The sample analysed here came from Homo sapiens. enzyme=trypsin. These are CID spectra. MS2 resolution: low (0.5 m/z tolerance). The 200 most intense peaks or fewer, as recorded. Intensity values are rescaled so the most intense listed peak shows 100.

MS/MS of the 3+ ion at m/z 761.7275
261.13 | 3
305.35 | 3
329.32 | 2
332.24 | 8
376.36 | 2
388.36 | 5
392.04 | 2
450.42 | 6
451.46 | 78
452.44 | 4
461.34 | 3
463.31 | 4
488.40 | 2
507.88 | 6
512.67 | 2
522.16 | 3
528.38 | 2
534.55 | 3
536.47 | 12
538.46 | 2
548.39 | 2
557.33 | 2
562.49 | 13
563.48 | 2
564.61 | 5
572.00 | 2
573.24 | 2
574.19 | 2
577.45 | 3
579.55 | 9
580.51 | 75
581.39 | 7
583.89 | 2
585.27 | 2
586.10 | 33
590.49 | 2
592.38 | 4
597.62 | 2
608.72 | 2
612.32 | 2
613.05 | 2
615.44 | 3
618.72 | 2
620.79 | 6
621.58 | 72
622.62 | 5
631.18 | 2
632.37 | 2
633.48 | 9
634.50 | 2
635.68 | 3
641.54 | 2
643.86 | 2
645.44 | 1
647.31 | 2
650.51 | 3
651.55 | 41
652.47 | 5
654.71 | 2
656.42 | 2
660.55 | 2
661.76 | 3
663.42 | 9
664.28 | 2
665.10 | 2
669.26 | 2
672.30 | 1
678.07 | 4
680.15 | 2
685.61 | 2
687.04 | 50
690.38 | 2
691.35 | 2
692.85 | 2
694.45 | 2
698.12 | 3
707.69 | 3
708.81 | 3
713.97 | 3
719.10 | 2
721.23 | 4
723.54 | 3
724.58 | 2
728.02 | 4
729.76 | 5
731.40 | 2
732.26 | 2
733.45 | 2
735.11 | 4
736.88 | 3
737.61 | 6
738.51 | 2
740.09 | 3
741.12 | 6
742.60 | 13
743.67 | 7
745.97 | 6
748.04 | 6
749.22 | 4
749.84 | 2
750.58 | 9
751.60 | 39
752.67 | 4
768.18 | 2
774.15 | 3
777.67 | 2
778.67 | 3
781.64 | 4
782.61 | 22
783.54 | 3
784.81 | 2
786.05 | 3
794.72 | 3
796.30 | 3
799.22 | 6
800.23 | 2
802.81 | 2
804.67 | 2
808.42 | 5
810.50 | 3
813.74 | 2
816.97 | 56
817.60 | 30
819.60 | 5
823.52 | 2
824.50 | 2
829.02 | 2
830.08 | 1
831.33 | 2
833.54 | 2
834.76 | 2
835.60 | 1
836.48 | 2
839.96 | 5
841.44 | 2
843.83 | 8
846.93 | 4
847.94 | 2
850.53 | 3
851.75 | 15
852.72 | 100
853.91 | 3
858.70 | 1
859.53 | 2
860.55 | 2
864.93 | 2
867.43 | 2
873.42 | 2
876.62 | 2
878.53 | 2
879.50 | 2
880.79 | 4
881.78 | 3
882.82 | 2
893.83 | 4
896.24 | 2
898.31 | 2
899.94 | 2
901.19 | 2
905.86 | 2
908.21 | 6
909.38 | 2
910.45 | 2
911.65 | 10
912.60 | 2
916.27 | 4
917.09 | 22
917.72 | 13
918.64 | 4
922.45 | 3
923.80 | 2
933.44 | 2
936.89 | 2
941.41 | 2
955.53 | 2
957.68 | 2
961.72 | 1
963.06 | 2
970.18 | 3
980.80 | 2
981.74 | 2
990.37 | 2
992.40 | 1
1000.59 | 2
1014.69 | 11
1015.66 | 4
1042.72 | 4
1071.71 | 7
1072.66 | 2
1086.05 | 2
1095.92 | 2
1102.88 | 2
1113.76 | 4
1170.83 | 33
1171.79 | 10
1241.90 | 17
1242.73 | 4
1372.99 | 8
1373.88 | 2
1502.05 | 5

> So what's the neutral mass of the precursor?
A neutral mass of 2282.161 Da follows from (m/z − 1.00728) × 3.

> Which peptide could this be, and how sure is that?
[TMTpro]-AFVDNYGVAMEMAEK[TMTpro] (99%)

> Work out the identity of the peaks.
451.46 -> y1, 580.51 -> y2, 651.55 -> y3, 782.61 -> y4, 911.65 -> y5, 1042.72 -> y6, 1113.76 -> y7, 376.36 -> b1, 737.61 -> b4, 851.75 -> b5, 1014.69 -> b6, 1071.71 -> b7, 536.47 -> b7++, 1170.83 -> b8, 586.10 -> b8++, 1241.90 -> b9, 621.58 -> b9++, 1372.99 -> b10, 687.04 -> b10++, 751.60 -> b11++, 816.97 -> b12++, 852.72 -> b13++, 917.09 -> b14++, 562.49 -> y2-H2O, 633.48 -> y3-H2O, 742.60 -> b11-H2O++, 452.44 -> y1 13C, 581.39 -> y2 13C, 652.47 -> y3 13C, 738.51 -> b4 13C, 783.54 -> y4 13C, 912.60 -> y5 13C, 1015.66 -> b6 13C, 1072.66 -> b7 13C, 1171.79 -> b8 13C, 1242.73 -> b9 13C, 1373.88 -> b10 13C

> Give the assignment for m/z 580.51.
m/z 580.51, ion y2, the last 2 residues (EK), charge 1+.

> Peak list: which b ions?
b1, b4, b5, b6, b7, b8, b9, b10, b11, b12, b13 and b14.